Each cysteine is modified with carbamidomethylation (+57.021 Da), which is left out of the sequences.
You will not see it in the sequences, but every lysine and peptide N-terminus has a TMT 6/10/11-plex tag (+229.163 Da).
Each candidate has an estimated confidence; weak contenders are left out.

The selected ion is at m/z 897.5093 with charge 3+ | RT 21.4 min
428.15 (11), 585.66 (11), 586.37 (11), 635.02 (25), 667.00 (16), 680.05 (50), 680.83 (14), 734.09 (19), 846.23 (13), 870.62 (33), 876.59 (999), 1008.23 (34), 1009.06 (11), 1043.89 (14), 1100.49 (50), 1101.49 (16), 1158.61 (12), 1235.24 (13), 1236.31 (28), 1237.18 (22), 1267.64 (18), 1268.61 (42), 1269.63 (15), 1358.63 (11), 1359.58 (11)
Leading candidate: M[Oxidation]DLAPSKDMGPPKENK, very likely
Explained intensity: 9%; Cleavages seen: 3 of 15; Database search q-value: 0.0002; From protein: Microtubule-associated protein 4 (MAP4, P27816); Organism: Homo sapiens; Measured neutral mass: 2689.506 Da
Interpreted peaks: y8 2+ (680.05); y12 2+ (1008.23); y14 2+ (1100.49)

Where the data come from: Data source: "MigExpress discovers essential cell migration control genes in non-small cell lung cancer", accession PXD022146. The sample analysed here came from Homo sapiens. Recorded for this sample: material: cultured cells (cell lysate); medium: RPMI with 10% FBS. Peptides were generated by digestion with trypsin. Spectra from Orbitrap Fusion Lumos, fragmentation method CID. Fragment masses are of low resolution, good to about 0.5 m/z.